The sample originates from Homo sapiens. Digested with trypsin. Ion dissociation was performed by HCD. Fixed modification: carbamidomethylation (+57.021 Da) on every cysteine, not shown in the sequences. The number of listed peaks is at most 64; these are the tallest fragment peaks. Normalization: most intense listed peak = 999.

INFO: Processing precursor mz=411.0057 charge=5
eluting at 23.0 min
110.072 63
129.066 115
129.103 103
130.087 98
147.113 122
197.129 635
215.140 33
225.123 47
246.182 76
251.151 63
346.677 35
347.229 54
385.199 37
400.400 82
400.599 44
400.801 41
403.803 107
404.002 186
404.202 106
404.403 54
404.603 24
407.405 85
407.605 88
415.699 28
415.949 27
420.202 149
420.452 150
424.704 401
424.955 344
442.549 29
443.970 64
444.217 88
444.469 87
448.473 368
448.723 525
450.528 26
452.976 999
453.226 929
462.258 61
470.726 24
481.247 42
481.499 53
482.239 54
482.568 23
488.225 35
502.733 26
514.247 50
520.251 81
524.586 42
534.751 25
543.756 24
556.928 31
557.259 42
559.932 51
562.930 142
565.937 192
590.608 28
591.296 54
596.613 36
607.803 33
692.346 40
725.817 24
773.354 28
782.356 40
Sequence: EILHNTEKEQHTEDTVK
Posterior probability: 99%
Modified residues: none | Calculated monoisotopic mass: 2049.9967 Da | Precursor error: -2.2 ppm | Bond coverage: 12 of 16 | Organism: Homo sapiens | Precursor neutral mass: 2049.992 Da | Residues whose order the peaks leave open: T6-E7, E9-H11
Interpreted peaks:
ion	m/z
y(14) 3+	565.937
y(1)	147.113
y(1)-H2O	129.103
y(1)-NH3	130.087
precursor-NH3 5+	407.605
precursor-H2O 5+	407.405
y(13) 3+	520.251
y(2)	246.182
Imm-H	110.072
y(4)	462.258
y(12) 3+	482.239
y(3)	347.229
y(5)	591.296
b(2)-H2O	225.123
y(6)	692.346
y(16) 5+	385.199
y(6) 2+	346.677
a(2)	215.140
y(10) 2+	607.803
y(9)-H2O 2+	534.751
y(9) 2+	543.756
y(8)-NH3 2+	470.726